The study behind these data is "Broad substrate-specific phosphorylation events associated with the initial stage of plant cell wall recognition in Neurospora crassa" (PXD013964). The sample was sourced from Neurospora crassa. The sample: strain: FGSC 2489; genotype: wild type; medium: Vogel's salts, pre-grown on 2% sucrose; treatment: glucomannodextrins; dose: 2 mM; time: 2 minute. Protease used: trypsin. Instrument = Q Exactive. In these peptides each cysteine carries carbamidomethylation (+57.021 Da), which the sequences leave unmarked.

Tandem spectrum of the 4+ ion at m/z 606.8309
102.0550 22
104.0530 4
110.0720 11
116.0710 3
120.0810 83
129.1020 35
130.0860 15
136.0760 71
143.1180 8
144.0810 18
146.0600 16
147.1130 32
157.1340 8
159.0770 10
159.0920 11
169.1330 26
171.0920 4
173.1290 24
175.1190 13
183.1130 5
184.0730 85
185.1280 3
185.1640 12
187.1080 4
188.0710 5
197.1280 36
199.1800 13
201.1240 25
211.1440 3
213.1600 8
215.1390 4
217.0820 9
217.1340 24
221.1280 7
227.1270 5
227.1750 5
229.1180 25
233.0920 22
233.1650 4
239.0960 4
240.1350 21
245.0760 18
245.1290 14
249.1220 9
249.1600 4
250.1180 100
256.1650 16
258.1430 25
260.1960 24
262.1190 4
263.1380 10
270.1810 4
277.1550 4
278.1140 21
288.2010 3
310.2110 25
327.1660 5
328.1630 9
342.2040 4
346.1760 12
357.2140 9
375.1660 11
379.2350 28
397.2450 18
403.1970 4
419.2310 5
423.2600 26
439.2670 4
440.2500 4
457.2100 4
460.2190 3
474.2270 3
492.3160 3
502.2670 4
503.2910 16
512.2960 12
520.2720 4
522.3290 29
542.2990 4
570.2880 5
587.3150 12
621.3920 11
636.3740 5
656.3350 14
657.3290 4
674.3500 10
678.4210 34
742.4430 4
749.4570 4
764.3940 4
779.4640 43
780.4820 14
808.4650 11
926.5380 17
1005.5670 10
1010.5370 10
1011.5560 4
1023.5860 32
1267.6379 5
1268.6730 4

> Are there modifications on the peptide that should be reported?
No reportable modification.

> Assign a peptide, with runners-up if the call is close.
NYPVLSIGSLLDEPFTGVVYLK
Reliability: secure

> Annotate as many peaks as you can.
E immonium 102.06 | F immonium 120.08 | y1-H2O 129.10 | y1-NH3 130.09 | Y immonium 136.08 | y1 147.11 | int TG 159.08 | int PV-CO 169.13 | int LS-CO 173.13 | int LS-H2O 183.11 | int VL-CO 185.16 | int PV 197.13 | int LL-CO 199.18 | int LS 201.12 | int VL 213.16 | int DE-CO 217.08 | int PF-CO 217.13 | int FT-CO 221.13 | int LL 227.18 | int LD 229.12 | int SIG-H2O 240.14 | int DE 245.08 | int PF 245.13 | int FT 249.12 | int YL-CO 249.16 | a2 250.12 | int GVV 256.17 | int SIG 258.14 | y2 260.20 | int VY 263.14 | int YL 277.16 | b2 278.11 | int PVL 310.21 | int PFT-H2O 328.16 | int LLD 342.20 | int PFT 346.18 | int TGVV 357.21 | b3 375.17 | int PVLS 397.25 | int PFTG 403.20 | int GVVY 419.23 | y3 423.26 | b4-NH3 457.21 | b4 474.23 | int PFTGV 502.27 | y9-H2O^2+ 503.29 | y9^2+ 512.30 | y4 522.33 | b5-NH3 570.29 | b5 587.32 | y5 621.39 | b6-H2O 656.34 | b6-NH3 657.33 | b6 674.35 | y6 678.42 | y7 779.46 | y8 926.54 | y9-H2O 1005.57 | y9 1023.59 | y11 1267.64

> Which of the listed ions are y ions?
y1, y2, y3, y4, y5, y6, y7, y8, y9 and y11.

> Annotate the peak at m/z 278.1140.
m/z 278.1140 = b2; the first 2 residues (NY), charge 1+.

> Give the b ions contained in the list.
b2, b3, b4, b5 and b6.